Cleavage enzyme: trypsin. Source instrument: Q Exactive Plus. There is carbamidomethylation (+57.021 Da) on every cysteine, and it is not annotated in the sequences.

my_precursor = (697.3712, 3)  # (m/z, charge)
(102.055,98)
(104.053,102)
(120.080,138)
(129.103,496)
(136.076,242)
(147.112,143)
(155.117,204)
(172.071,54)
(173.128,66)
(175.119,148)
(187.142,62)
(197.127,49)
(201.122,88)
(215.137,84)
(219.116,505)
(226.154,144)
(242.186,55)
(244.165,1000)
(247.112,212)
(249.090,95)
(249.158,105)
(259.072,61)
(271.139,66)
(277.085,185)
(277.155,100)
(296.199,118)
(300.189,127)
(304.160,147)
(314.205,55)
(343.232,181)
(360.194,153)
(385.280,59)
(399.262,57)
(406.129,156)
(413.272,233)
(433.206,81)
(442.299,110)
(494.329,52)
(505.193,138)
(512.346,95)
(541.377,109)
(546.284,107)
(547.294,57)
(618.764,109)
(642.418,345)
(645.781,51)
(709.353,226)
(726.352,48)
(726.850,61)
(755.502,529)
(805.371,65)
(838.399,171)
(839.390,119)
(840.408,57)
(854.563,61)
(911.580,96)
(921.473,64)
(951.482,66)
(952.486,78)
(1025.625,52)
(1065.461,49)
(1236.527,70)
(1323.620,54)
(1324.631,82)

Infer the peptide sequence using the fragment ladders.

Converting the precursor at m/z 697.3712 (3+) to neutral mass gives 2089.092 Da.

y-ion ladder, read starting at the C-terminus, from H2O plus a proton (19.018):
y1 147.112: +128.094 = K
y2 244.165: +97.053 = P
y3 343.232: +99.067 = V
y4 442.299: +99.067 = V
y5 541.377: +99.078 = V
y6 642.418: +101.041 = T
y7 755.502: +113.084 = L/I
y8 854.563: +99.061 = V
y9 911.580: +57.017 = G
y10 1025.625: +114.045 = N
Intact peptide (MH+) less the final y ion: 1064.47 = residues left unassigned

The b series goes from the N-terminus, and its starting value is a proton (1.007):
b2 277.085: +276.078 = a gap, perhaps E + M(+15.99)
b3 406.129: +129.044 = E
b4 505.193: +99.064 = V
b 805.371: +300.178 = residues left unassigned
b 1065.461: +260.090 = a gap, perhaps E + M
b 1236.527: +171.066 = a gap, perhaps G + N

What the steps support is [gap 276.078]EV[gap 300.178][gap 260.090]NGVLTVVVPK; they leave the rest open. Read L as L or I.

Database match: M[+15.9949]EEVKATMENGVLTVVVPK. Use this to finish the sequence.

276.078 = M[+15.9949]E (calculated 276.078)
300.178 = KAT (calculated 300.180)
260.090 = ME (calculated 260.083)
The whole peptide comes to 2089.080 Da, against 2089.092 measured.

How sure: 99%
Interpreted peaks:
- 147.112: y1
- 244.165: y2
- 343.232: y3
- 442.299: y4
- 541.377: y5
- 642.418: y6
- 755.502: y7
- 854.563: y8
- 911.580: y9
- 1025.625: y10
- 277.085: b2
- 406.129: b3
- 505.193: b4
- 805.371: b7
- 1065.461: b9
- 1236.527: b11
- 618.764: b11^2+
- 129.103: y1-H2O
- 226.154: y2-H2O
- 259.072: b2-H2O
- 249.090: a2
- 172.071: int(NG)
- 173.128: int(TV-CO)
- 187.142: int(LT-CO)
- 197.127: int(VP)
- 201.122: int(TV)
- 215.137: int(LT)
- 271.139: int(NGV)
- 300.189: int(TVV)
- 314.205: int(VLT)
- 413.272: int(VLTV)
- 102.055: imm. E
- 104.053: imm. M
Likely interfering peptide: M[+15.9949]VLYLKEDQLEYLEER (3+, m/z 696.35): y1 175.119, b2 247.112, y2 304.160, b3 360.194, y3 433.206, y4 546.284, y5 709.353